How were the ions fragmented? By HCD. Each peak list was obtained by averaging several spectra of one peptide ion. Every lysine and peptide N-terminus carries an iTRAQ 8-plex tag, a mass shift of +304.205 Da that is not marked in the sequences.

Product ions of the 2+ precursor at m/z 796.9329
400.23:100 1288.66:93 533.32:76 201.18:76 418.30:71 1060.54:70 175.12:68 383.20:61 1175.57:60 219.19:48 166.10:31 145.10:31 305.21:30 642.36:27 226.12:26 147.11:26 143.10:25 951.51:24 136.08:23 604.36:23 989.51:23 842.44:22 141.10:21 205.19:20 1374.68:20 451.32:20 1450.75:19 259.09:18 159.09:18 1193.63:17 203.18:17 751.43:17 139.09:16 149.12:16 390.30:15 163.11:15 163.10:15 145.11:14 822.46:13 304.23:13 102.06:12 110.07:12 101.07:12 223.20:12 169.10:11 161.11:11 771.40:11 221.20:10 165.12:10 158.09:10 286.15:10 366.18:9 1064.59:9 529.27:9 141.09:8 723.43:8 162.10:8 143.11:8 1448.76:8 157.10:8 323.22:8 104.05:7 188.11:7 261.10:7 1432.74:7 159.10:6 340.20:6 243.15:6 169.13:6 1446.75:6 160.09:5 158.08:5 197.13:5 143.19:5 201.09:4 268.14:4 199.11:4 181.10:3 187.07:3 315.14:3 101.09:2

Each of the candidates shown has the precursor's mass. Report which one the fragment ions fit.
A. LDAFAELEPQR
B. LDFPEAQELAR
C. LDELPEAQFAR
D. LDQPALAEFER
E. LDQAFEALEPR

LDAFAELEPQR, labeled A.

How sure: very high
Marked peaks:
m/z 400.23: y(3)+
m/z 533.32: b(2)+
m/z 418.30: b(1)+
m/z 1060.54: y(9)+
m/z 175.12: y(1)+
m/z 383.20: y(3)-NH3+
m/z 1175.57: y(10)+
m/z 305.21: tag ion
m/z 642.36: y(5)+
m/z 226.12: int. PQ
m/z 951.51: b(6)+
m/z 604.36: b(3)+
m/z 989.51: y(8)+
m/z 842.44: y(7)+
m/z 1193.63: b(8)+
m/z 751.43: b(4)+
m/z 390.30: a(1)+
m/z 822.46: b(5)+
m/z 102.06: imm. E
m/z 101.07: imm. Q
m/z 771.40: y(6)+
m/z 158.09: y(1)-NH3+
m/z 286.15: y(2)-NH3+
m/z 1064.59: b(7)+
m/z 529.27: y(4)+
m/z 723.43: a(4)+
m/z 201.09: int. AE
m/z 187.07: int. DA